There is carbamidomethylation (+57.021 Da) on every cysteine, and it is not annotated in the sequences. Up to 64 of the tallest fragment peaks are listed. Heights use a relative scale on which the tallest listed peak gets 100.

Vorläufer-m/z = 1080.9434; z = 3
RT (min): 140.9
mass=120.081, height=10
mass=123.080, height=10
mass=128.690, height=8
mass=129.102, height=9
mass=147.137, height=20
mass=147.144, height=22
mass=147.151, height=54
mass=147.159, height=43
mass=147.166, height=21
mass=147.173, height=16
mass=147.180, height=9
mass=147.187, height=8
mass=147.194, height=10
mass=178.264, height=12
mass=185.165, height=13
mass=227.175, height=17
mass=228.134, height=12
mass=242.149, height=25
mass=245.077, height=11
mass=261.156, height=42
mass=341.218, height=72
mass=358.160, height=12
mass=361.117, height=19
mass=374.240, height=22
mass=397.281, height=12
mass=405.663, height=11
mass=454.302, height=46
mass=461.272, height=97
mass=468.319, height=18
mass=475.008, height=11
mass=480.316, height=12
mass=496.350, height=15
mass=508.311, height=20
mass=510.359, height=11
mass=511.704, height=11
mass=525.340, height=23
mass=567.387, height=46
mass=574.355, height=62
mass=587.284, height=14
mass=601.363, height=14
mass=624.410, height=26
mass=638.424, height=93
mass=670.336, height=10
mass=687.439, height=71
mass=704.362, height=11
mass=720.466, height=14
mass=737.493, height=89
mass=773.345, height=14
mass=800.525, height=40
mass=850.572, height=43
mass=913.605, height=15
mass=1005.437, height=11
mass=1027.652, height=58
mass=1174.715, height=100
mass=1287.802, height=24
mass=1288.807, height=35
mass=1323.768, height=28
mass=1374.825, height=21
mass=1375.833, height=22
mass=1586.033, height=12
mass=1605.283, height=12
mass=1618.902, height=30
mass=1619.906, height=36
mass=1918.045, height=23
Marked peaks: y2 +NK at 261.156, y3 +L at 374.240, y4 +S at 461.272, y5 +L at 574.355, y6 +I at 687.439, y7 +L at 800.525, y8 +L at 913.605, y9 +N at 1027.652, y10 +F at 1174.715, y11 +L at 1287.802, y12 +S at 1374.825, y14 +DE at 1618.902, y17 +GEI at 1918.045, b3 +VLQ at 341.218, b4 +L at 454.302, b5 +L at 567.387, b6 +A at 638.424, b7 +V at 737.493, b8 +I at 850.572, b12 at 1323.768, y1-H2O at 129.102, b7-NH3 at 720.466, a2 at 185.165, LL internal at 227.175, NI internal at 228.134, LQ internal at 242.149, DE internal at 245.077, EID internal at 358.160, MDN internal at 361.117, LLAV internal at 397.281, LQLL internal at 468.319, immonium F at 120.081, y11 iso1 at 1288.807, y12 iso1 at 1375.833, y14 iso1 at 1619.906
Candidate: VLQLLAVIMDNIGEIDESLFNLLILSLNK
Posterior probability: 0.99
Mods: none
Calculated mass: 3239.8091 Da
Taxon: Saccharomyces cerevisiae
Precursor neutral mass: 3239.808 Da
Order not shown by the fragments: V1-Q3, M9-I12, G13-I15, D16-E17, N28-K29

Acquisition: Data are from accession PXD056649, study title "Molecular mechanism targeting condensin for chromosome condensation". Taxonomy: Saccharomyces cerevisiae. Sample details: material: recombinant full-length Sgo1 with condensin holo-complex; treatment: BS3 crosslinking; extract: gel band, GluC then trypsin digest. Digestion protease: trypsin. Acquisition instrument: Orbitrap Fusion Lumos.